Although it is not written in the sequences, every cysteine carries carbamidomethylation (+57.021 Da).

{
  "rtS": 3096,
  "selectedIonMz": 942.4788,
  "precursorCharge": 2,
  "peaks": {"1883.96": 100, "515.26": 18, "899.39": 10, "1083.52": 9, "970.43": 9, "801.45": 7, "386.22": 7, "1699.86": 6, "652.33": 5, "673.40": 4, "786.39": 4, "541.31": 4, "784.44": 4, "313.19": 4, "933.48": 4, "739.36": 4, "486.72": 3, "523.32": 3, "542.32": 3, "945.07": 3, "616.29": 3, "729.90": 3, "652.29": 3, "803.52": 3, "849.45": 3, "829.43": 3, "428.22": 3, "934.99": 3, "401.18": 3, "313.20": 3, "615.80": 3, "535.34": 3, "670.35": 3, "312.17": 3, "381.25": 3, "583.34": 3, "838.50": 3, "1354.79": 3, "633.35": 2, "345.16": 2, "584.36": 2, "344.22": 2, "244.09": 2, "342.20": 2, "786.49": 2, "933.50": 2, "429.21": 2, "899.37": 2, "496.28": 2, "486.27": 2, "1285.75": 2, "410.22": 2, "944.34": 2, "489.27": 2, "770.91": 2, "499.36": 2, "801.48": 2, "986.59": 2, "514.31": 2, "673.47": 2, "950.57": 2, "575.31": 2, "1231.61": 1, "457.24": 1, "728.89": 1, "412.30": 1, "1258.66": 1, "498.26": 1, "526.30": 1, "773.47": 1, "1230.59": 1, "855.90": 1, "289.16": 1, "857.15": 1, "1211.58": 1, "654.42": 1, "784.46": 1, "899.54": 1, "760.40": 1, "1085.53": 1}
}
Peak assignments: [(289.16, "y2 +NR"), (515.26, "y4 +PE"), (652.33, "y5 +H"), (739.36, "y6 +S"), (899.37, "y7 +C"), (970.43, "y8 +A"), (1083.52, "y9 +L"), (1230.59, "y10 +F"), (615.80, "y10++"), (728.89, "y12++ +LL"), (786.39, "y13++ +D"), (1699.86, "y14 +Q"), (313.19, "b3 +ALQ"), (428.22, "b4 +D"), (541.31, "b5 +L"), (801.45, "b7 +LF"), (401.18, "y3-NH3"), (784.44, "b7-NH3"), (933.48, "p-H2O++"), (1883.96, "p"), (345.16, "LAC internal"), (489.27, "DLLF internal"), (616.29, "y10++ iso1")]
Best candidate: ALQDLLFLACSHPENR (75%); alternatively ALQDILFLACSHPENR (25%)
I/L variants: identical fragment masses.

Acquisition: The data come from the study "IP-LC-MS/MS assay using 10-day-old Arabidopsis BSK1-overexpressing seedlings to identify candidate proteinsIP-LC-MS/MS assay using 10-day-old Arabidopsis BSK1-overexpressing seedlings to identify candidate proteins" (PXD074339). The sample analysed here came from Arabidopsis thaliana. Conditions of this sample: material: seedlings; time: 10 days; extract: anti-GFP immunoprecipitation. The peptides result from digestion with trypsin. The measurements used timsTOF Pro as the mass spectrometer and CID for fragmentation.